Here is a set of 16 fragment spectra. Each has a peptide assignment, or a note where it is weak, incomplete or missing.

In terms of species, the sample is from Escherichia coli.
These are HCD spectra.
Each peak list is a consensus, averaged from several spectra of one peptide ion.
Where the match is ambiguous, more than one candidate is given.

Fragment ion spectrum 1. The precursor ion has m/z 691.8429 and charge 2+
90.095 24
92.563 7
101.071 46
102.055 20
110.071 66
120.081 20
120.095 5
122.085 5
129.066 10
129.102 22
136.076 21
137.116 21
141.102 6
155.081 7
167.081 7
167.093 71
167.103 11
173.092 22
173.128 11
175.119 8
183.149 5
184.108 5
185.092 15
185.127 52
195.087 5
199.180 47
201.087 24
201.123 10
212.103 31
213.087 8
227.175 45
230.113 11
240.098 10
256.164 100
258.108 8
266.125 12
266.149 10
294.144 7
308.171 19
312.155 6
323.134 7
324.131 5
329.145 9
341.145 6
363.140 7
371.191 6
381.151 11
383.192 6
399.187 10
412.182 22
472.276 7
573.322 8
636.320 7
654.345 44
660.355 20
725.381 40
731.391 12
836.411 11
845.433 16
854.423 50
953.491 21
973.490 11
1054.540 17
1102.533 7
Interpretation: AEQTVEAPSVDAR[+10.0083], 0.99
Chemical formula: C50[13C]6H93N13[15N]4O23
Taxon: Escherichia coli
Labelled peaks: 101.071 (immonium Q), 102.055 (immonium E), 173.092 (a2), 185.127 (y1), 201.087 (b2), 256.164 (y2), 329.145 (b3), 371.191 (y3), 399.187 (internal PSVD), 412.182 (b4-H2O), 654.345 (y6), 725.381 (y7), 836.411 (y8-H2O), 854.423 (y8), 953.491 (y9), 1054.540 (y10)

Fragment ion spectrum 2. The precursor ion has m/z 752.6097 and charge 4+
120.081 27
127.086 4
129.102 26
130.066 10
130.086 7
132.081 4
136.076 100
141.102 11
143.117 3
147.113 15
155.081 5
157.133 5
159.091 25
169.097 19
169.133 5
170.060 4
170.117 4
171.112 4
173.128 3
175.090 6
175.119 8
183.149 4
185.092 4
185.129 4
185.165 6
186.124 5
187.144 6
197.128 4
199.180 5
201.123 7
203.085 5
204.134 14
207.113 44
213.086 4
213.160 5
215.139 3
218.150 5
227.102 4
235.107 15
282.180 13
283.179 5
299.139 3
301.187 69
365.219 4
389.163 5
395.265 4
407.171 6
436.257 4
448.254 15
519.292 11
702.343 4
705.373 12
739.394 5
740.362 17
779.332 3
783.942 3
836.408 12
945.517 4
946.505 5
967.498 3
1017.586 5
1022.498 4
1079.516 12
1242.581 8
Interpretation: M[+15.9949]PGDAWQKFANLRAYYGWMWAFPGK, 0.70; else MPGDAW[+15.9949]QKFANLRAYYGWMWAFPGK, 0.20
The site of the modification is ambiguous.
Taxon: Escherichia coli
Labelled peaks (top candidate): 120.081 (immonium F), 127.086 (internal PG-CO), 129.102 (y1-H2O), 130.086 (y1-NH3), 136.076 (immonium Y), 147.113 (y1), 155.081 (internal PG), 159.091 (immonium W), 186.124 (y2-H2O), 204.134 (y2), 207.113 (internal AY-CO), 235.107 (internal AY), 283.179 (y3-H2O), 301.187 (y3), 389.163 (internal MWA), 407.171 (internal YGW), 448.254 (y4), 519.292 (y5), 705.373 (y6), 836.408 (y7), 1022.498 (y8), 1079.516 (y9), 1242.581 (y10)

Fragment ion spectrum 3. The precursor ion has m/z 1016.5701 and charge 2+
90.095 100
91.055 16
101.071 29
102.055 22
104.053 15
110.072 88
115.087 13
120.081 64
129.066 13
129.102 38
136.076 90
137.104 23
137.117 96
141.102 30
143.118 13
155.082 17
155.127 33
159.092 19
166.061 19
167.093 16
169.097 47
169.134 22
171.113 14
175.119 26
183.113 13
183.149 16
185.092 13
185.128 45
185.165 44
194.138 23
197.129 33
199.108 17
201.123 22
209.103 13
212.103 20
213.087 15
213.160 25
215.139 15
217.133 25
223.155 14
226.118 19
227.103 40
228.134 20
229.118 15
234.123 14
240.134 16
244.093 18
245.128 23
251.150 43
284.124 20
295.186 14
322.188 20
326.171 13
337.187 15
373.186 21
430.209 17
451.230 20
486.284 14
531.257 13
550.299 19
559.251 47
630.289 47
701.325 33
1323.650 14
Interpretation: LVGETGK[+8.0142]VVLADINESMLK[+8.0142], 0.60
Labelled peaks: 102.055 (immonium E), 104.053 (immonium M), 137.117 (y1-H2O), 155.127 (y1), 185.165 (a2), 213.160 (b2), 486.284 (y4)

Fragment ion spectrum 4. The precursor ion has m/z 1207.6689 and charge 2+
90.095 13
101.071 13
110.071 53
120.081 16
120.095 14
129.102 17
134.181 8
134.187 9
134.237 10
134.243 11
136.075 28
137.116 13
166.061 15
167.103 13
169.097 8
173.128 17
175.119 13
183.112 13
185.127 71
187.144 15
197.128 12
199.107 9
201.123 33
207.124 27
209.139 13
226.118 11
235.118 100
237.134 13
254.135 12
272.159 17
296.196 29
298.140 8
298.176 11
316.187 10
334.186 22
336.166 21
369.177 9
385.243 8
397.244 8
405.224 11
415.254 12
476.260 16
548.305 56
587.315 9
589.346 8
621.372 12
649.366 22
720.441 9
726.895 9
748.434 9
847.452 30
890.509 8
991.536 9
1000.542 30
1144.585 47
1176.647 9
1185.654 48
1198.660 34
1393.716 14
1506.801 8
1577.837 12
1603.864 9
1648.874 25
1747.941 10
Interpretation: VTITPHVAAITR[+10.0083]PAEAVEYISR[+10.0083], 0.99
Chemical formula: C95[13C]12H176N22[15N]8O32
Taxon: Escherichia coli
Labelled peaks: 110.071 (immonium H), 136.075 (immonium Y), 169.097 (internal PA), 173.128 (a2), 183.112 (b2-H2O), 185.127 (y1), 199.107 (internal TP), 201.123 (b2), 207.124 (internal PH-CO), 209.139 (internal HV-CO), 235.118 (internal PH), 237.134 (internal HV), 272.159 (y2), 296.196 (b3-H2O), 298.140 (internal PAE), 298.176 (internal TIT-H2O), 316.187 (internal TIT), 334.186 (internal PHV), 336.166 (internal TPH), 369.177 (internal PAEA), 385.243 (y3), 397.244 (b4-H2O), 405.224 (internal PHVA), 415.254 (b4), 476.260 (internal PHVAA), 548.305 (y4), 589.346 (internal PHVAAI), 621.372 (a6), 649.366 (b6), 720.441 (a7), 748.434 (b7), 847.452 (y7), 890.509 (b9), 991.536 (y18-H2O++), 1000.542 (y18++), 1144.585 (y10), 1198.660 (parent-H2O++), 1648.874 (y15-H2O), 1747.941 (y16-H2O)

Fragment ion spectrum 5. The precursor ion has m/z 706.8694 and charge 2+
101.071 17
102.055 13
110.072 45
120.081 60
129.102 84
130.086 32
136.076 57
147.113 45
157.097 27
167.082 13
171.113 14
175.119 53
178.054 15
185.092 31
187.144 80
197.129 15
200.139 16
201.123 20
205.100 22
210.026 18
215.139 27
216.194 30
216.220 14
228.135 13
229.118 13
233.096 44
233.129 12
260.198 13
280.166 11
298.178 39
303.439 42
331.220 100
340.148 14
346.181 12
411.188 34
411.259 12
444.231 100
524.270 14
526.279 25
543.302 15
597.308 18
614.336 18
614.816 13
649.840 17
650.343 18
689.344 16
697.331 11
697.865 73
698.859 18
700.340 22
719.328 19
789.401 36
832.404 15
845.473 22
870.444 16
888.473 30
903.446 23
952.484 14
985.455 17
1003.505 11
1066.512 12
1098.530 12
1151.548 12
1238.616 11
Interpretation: [+42.0106]-AALIDC[+57.0215]LAPDRR, 0.99
Chemical formula: C59H101N19O19S
Taxon: Escherichia coli
Labelled peaks: 157.097 (a2), 167.082 (b2-H2O), 175.119 (y1), 185.092 (b2), 280.166 (b3-H2O), 298.178 (b3), 331.220 (y2), 411.259 (b4), 444.231 (y7++), 526.279 (b5), 543.302 (y4), 597.308 (y5-NH3), 614.336 (y5), 614.816 (y10++), 650.343 (y11++), 697.865 (parent-H2O++), 870.444 (b8), 985.455 (y8-NH3), 1098.530 (y9-NH3), 1238.616 (b11)

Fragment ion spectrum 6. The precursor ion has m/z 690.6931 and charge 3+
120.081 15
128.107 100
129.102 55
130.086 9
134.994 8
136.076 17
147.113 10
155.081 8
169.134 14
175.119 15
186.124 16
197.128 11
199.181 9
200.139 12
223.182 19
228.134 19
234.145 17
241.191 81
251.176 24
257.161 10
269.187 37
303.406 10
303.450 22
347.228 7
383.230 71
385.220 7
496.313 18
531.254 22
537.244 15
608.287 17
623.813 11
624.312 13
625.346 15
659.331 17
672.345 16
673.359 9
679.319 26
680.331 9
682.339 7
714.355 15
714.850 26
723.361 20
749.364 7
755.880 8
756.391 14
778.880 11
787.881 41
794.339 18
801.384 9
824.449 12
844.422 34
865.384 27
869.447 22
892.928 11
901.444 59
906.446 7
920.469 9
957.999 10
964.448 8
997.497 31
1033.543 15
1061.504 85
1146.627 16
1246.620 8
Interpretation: [+42.0106]-LLNLEQAGKPVADAASM[+15.9949]QR, 0.99
Chemical formula: C87H148N26O30S
Taxon: Escherichia coli
Labelled peaks: 128.107 (a1), 169.134 (internal PV-CO), 175.119 (y1), 186.124 (internal GK), 197.128 (internal PV), 200.139 (internal LN-CO), 228.134 (internal LN), 241.191 (a2), 251.176 (b2-H2O), 257.161 (internal AGK), 269.187 (b2), 383.230 (b3), 385.220 (internal QAGK), 496.313 (b4), 531.254 (y10++), 537.244 (y4), 608.287 (y5), 623.813 (y12++), 624.312 (y12++ isotope), 659.331 (y13++), 679.319 (y6), 680.331 (y6 isotope), 714.355 (y14-H2O++), 714.850 (y14-NH3++), 723.361 (y14++), 755.880 (y15-CH4SO++), 778.880 (y15-H2O++), 787.881 (y15++), 794.339 (y7), 801.384 (y8-CH4SO), 824.449 (b7), 844.422 (y16++), 865.384 (y8), 869.447 (y17-CH4SO++), 892.928 (y17-NH3++), 901.444 (y17++), 964.448 (y9), 997.497 (y10-CH4SO), 1061.504 (y10), 1246.620 (y12)

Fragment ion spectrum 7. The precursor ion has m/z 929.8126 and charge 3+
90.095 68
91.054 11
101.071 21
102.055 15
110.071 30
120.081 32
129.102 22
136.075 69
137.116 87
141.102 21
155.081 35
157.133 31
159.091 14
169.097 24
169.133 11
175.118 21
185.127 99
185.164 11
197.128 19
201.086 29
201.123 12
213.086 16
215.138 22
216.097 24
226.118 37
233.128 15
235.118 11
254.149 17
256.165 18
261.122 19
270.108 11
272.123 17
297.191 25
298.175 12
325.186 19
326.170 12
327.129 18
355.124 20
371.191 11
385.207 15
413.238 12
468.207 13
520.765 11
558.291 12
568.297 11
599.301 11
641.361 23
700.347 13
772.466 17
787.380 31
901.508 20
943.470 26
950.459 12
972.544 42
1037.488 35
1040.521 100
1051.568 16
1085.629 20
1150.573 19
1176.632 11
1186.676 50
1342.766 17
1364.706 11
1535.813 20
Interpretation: LAAEVLEM[+57.0215]IEPYVK[+57.0215]PGVSTGELDR[+57.0215], 0.20; else MALLNVDKLSVHFGDESAPFRAVDR, 0.15; else LAAEVLEM[+57.0215]IEPYVKPGVSTGE[+57.0215]LDR[+57.0215], 0.05
Labelled peaks (top candidate): 102.055 (immonium E), 136.075 (immonium Y), 157.133 (a2), 185.127 (b2), 256.165 (b3), 385.207 (b4)

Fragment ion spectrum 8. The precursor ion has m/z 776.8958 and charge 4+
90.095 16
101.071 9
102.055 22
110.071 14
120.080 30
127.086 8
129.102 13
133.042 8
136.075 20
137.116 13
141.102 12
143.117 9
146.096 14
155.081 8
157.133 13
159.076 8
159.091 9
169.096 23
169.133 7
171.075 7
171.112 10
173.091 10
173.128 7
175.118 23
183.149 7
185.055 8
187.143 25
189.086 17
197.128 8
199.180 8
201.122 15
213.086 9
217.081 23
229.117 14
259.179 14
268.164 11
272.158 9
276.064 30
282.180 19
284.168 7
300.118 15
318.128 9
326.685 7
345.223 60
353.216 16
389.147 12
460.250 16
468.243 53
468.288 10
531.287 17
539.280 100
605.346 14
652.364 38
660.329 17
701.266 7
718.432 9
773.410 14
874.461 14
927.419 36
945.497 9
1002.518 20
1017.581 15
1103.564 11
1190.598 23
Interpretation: SETIATLLAEDETLDENELGEILHAIEK[+8.0142], 0.90
Chemical formula: C127[13C]6H218N30[15N]2O52
Taxon: Escherichia coli
Labelled peaks: 102.055 (immonium E), 110.071 (immonium H), 137.116 (y1-H2O), 189.086 (a2), 217.081 (b2), 284.168 (y2), 300.118 (b3-H2O), 318.128 (b3), 468.288 (y4), 605.346 (y5), 718.432 (y6), 1017.581 (y9)

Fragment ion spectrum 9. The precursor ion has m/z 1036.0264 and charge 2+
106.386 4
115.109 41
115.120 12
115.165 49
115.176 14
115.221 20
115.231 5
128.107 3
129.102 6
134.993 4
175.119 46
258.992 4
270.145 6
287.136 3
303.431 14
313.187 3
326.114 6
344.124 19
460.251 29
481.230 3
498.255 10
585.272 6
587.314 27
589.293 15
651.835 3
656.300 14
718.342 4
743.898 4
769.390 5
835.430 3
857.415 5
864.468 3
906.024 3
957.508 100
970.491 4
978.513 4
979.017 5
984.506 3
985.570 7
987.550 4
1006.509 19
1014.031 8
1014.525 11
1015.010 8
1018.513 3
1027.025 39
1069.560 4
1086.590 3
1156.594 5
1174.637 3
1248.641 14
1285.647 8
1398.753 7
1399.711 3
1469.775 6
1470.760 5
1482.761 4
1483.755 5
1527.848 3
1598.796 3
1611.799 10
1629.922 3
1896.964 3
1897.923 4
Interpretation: [+42.0106]-DWLQAIESVIREEGVER, 0.99
Chemical formula: C90H143N25O31
Taxon: Escherichia coli
Labelled peaks: 175.119 (y1), 287.136 (y2-NH3), 313.187 (internal LQA), 326.114 (b2-H2O), 344.124 (b2), 460.251 (y4), 585.272 (b4), 587.314 (y10++), 589.293 (y5), 651.835 (y11++), 656.300 (b5), 718.342 (y6), 743.898 (y13++), 769.390 (b6), 857.415 (y7-NH3), 864.468 (y15++), 957.508 (y16++), 970.491 (y8-NH3), 1027.025 (parent-H2O++), 1069.560 (y9-NH3), 1086.590 (y9), 1156.594 (y10-NH3), 1285.647 (y11-NH3), 1469.775 (y13-NH3), 1470.760 (y13-NH3 isotope), 1482.761 (b12), 1483.755 (b12 isotope), 1611.799 (b13)

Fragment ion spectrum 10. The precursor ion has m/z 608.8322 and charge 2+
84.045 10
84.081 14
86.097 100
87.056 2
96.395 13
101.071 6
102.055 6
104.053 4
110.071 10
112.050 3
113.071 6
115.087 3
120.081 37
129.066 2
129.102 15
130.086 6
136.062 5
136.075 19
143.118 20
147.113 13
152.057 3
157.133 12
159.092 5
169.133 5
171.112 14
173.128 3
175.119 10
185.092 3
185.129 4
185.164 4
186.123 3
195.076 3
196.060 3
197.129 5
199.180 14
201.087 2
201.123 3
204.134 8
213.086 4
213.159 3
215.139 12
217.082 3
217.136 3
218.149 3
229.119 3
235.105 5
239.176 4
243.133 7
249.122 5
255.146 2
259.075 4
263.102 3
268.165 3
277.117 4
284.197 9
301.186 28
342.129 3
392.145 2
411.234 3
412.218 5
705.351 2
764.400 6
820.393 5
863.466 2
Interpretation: GLLIDFEQPGK, 0.99
Chemical formula: C56H89N13O17
Labelled peaks: 84.045 (immonium E-H2O), 84.081 (immonium K-NH3), 86.097 (immonium L/I), 101.071 (immonium Q), 102.055 (immonium E), 120.081 (immonium F), 129.102 (y1-H2O), 130.086 (y1-NH3), 143.118 (a2), 147.113 (y1), 171.112 (b2), 186.123 (y2-H2O), 201.123 (internal ID-CO), 204.134 (y2), 229.119 (internal ID), 235.105 (internal DF-CO), 249.122 (internal FE-CO), 263.102 (internal DF), 277.117 (internal FE), 284.197 (b3), 301.186 (y3), 392.145 (internal DFE), 411.234 (y4-H2O), 412.218 (y4-NH3), 705.351 (y6)

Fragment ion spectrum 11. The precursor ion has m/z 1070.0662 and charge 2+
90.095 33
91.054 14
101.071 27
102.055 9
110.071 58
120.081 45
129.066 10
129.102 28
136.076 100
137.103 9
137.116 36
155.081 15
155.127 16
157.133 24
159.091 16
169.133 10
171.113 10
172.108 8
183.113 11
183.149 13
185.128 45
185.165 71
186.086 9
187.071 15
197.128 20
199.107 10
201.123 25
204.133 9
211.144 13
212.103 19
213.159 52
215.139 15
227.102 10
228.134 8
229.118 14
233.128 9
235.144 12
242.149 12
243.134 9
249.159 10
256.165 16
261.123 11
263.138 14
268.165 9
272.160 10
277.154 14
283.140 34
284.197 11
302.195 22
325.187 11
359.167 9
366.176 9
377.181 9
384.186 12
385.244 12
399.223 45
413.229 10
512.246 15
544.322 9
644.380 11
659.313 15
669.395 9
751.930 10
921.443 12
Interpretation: VIADIYPGQTQFYVIEFK[+8.0142], 0.90
Chemical formula: C97[13C]6H151N19[15N]2O28
Taxon: Escherichia coli
Labelled peaks: 101.071 (immonium Q), 102.055 (immonium E), 120.081 (immonium F), 136.076 (immonium Y), 137.116 (y1-H2O), 155.127 (y1), 185.165 (a2), 213.159 (b2), 283.140 (internal PGQ), 284.197 (b3), 302.195 (y2), 359.167 (internal TQF-H2O), 377.181 (internal TQF), 384.186 (internal PGQT), 399.223 (b4), 413.229 (y3-H2O), 512.246 (internal PGQTQ), 544.322 (y4), 659.313 (internal PGQTQF)

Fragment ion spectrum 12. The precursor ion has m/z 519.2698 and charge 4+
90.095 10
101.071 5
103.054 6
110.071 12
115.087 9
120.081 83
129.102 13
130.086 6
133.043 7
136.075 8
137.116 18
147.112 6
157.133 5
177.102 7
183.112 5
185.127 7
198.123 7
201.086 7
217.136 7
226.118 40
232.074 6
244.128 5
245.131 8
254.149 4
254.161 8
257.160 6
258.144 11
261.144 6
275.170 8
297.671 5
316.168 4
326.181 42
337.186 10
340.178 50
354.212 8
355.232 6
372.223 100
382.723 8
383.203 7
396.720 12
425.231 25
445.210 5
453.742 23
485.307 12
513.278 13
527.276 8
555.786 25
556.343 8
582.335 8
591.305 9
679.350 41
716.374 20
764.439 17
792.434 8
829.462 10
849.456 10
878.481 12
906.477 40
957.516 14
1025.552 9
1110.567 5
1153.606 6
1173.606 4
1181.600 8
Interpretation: RPEVM[+15.9949]GGLGGFGALC[+57.0215]ALPQK, 0.99
Chemical formula: C90H148N26O26S2
Taxon: Escherichia coli
Labelled peaks: 101.071 (immonium Q), 120.081 (immonium F), 129.102 (y1-H2O), 130.086 (y1-NH3), 133.043 (immonium C(cam)), 147.112 (y1), 254.161 (b2), 257.160 (y2-H2O), 258.144 (y2-NH3), 275.170 (y2), 354.212 (y3-H2O), 372.223 (y3), 383.203 (b3), 485.307 (y4), 556.343 (y5), 679.350 (b7-CH4SO), 716.374 (y6), 792.434 (b8-CH4SO), 829.462 (y7), 849.456 (b9-CH4SO), 906.477 (b10-CH4SO), 957.516 (y9), 1110.567 (b12-CH4SO), 1181.600 (b13-CH4SO)

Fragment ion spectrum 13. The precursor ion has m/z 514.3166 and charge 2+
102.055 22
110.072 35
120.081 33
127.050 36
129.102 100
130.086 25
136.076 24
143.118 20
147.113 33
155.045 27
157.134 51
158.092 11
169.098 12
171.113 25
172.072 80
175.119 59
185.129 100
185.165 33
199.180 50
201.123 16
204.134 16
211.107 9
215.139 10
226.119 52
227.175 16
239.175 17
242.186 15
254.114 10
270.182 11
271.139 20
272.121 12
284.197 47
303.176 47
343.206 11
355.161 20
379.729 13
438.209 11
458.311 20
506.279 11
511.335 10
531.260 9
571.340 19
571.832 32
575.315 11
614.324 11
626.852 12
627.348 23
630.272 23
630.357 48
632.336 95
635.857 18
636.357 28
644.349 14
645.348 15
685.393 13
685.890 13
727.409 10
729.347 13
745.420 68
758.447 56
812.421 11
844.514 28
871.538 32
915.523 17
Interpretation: GVLKGDLVAR, 0.99
Chemical formula: C45H82N14O13
Taxon: Escherichia coli
Labelled peaks: 129.102 (a2), 158.092 (y1-NH3), 175.119 (y1), 242.186 (a3), 270.182 (b3), 284.197 (internal LVA), 379.729 (y7++), 458.311 (y4), 630.357 (y6), 758.447 (y7), 871.538 (y8)

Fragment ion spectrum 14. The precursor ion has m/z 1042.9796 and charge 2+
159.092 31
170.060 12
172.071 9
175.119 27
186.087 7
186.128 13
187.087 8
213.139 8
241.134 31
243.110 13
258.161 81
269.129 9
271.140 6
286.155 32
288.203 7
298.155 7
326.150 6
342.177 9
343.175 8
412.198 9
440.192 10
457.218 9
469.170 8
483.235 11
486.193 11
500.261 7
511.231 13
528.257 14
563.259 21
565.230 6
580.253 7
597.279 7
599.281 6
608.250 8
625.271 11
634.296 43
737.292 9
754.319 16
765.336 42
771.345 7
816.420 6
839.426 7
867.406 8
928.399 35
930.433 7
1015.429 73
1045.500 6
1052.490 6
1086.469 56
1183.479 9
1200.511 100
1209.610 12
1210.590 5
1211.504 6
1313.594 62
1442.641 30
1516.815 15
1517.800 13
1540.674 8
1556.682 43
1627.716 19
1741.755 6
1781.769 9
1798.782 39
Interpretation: QTSLNGF[+0.9840]YQDNGGDADLLR, 0.90
Chemical formula: C88H133N25O34
Taxon: Escherichia coli
Labelled peaks: 175.119 (y1), 288.203 (y2), 457.218 (y9-NH3++), 771.345 (y14++), 816.420 (y8), 1045.500 (y10)

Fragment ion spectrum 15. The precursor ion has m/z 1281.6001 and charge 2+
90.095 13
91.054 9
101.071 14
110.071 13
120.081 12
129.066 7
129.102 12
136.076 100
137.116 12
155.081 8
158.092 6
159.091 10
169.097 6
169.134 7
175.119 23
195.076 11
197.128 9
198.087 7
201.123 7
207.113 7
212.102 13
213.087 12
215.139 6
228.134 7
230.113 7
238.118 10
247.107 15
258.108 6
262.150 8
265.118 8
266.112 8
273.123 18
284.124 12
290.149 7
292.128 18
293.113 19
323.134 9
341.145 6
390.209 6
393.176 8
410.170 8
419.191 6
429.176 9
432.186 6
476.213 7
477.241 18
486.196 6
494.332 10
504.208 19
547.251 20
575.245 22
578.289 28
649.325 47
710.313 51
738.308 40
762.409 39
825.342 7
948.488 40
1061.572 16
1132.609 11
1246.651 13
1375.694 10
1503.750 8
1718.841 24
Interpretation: GAYEM[+15.9949]A[+42.0470]YSQQENALWLATSQSR, 0.80; else GAYEM[+15.9949]A[+42.0470]YSQQENALWIATSQSR, 0.20
Labelled peaks (top candidate): 101.071 (a2), 129.066 (b2), 136.076 (immonium Y), 158.092 (y1-NH3), 159.091 (immonium W), 175.119 (y1), 230.113 (internal QE-CO), 258.108 (internal QE), 262.150 (y2), 265.118 (internal YE-CO), 292.128 (b3), 293.113 (internal YE), 390.209 (y3), 477.241 (y4), 504.208 (b5-CH4SO), 578.289 (y5), 649.325 (y6), 762.409 (y7), 948.488 (y8), 1061.572 (y9), 1132.609 (y10), 1246.651 (y11), 1375.694 (y12), 1503.750 (y13), 1718.841 (y15)

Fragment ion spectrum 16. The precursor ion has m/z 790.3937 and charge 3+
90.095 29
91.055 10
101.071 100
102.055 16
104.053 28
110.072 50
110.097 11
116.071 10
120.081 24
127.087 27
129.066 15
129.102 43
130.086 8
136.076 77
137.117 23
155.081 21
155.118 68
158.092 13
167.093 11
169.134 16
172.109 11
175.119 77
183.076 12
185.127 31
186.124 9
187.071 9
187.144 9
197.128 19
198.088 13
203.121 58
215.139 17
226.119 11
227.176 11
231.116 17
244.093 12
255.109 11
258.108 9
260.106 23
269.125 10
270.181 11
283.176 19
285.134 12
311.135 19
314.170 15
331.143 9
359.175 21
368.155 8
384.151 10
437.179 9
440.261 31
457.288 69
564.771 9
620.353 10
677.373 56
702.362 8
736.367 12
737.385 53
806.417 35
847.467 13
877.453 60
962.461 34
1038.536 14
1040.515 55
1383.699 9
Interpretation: VM[+43.0058]QAQGSQLTNKYAEGYPGKR, 0.90
Chemical formula: C101H161N31O33S
Taxon: Escherichia coli
Labelled peaks: 101.071 (immonium Q), 102.055 (immonium E), 104.053 (immonium M), 136.076 (immonium Y), 158.092 (y1-NH3), 172.109 (y3-NH3++), 175.119 (y1), 258.108 (internal AEG), 283.176 (internal PGK), 440.261 (y4-NH3), 457.288 (y4), 620.353 (y5), 677.373 (y6), 806.417 (y7), 877.453 (y8), 1040.515 (y9), 1383.699 (y12)